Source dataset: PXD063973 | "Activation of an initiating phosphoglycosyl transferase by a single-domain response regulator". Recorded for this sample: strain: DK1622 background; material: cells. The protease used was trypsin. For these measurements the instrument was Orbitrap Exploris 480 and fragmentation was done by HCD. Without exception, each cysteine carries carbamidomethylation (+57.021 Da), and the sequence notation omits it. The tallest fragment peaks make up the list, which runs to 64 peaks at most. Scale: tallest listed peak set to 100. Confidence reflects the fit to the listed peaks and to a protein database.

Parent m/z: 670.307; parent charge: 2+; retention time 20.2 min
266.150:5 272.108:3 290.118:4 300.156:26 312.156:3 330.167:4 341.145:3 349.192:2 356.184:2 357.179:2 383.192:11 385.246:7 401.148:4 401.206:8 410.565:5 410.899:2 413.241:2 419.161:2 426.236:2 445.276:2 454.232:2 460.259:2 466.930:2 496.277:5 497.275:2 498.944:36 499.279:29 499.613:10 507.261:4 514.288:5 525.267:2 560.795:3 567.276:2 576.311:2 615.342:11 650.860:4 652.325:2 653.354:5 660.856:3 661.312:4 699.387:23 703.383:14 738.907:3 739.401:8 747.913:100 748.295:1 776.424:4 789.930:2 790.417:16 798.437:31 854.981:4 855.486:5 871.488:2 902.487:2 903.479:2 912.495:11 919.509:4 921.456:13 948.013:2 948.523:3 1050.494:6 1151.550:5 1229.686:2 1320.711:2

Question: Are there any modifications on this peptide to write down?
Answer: No, there is none to report.

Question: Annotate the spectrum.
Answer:
- 349.19: y3 +MAK
- 507.26: y5 +GT
- 703.38: y7 +PV
- 790.42: y8 +S
- 921.46: y9 +M
- 1050.49: y10 +E
- 1151.55: y11 +T
- 290.12: b3 +GMT
- 419.16: b4 +E
- 567.28: y11-H2O++
- 272.11: b3-H2O
- 401.15: b4-H2O

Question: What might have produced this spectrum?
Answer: GMTEMSPVGTMAK - high

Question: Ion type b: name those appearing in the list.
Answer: b3 and b4.

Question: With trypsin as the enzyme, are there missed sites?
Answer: Missed sites: 0.

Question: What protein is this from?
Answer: Medium-chain fatty acid--CoA ligase (alkK, Q1CYM5), residues 326 to 338.

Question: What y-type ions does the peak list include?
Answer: y3, y5, y7, y8, y9, y10 and y11.